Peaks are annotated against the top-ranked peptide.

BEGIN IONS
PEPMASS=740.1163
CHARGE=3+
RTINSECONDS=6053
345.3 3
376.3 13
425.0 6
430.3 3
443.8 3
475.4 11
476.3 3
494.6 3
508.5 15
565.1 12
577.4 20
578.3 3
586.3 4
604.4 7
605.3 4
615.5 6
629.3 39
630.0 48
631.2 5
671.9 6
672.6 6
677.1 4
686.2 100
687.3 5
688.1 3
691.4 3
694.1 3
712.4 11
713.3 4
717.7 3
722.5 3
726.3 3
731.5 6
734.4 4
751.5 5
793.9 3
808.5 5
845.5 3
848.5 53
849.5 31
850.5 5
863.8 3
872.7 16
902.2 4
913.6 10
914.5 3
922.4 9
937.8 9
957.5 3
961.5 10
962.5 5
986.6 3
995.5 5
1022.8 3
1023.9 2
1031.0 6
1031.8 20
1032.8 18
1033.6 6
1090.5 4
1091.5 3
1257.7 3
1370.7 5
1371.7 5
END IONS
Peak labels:
* 345.3 = b1
* 376.3 = y1
* 443.8 = b4++
* 475.4 = y2
* 476.3 = y2 iso1
* 508.5 = b5++
* 565.1 = b6++
* 604.4 = y3
* 605.3 = y3 iso1
* 629.3 = b7++
* 686.2 = b8++
* 751.5 = y4
* 845.5 = y10++
* 848.5 = y5
* 849.5 = y5 iso1
* 872.7 = b11++
* 902.2 = y11++
* 922.4 = b12++
* 937.8 = y12++
* 961.5 = y6
* 962.5 = y6 iso1
* 1090.5 = y7
* 1091.5 = y7 iso1
* 1257.7 = b7
ID: [TMT6plex]-DALK[TMT6plex]ELELPFEVK[TMT6plex]
Assignment confidence: very strong, 99%
Modifications: a TMT 6/10/11-plex tag on the N-terminus, a TMT 6/10/11-plex tag on K4 and a TMT 6/10/11-plex tag on K13 | Formula: C95[13C]12H175N18[15N]3O28 | Calculated monoisotopic mass: 2217.3229 Da | Mass error: +1.9 ppm | Intensity explained: 58%

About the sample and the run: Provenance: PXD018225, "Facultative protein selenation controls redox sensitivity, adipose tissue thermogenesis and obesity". The sample is from Mus musculus. The proteins underwent trypsin digestion. Instrument and fragmentation method: LTQ Orbitrap Velos, CID. The fragment scans are low resolution (about ±0.5 m/z).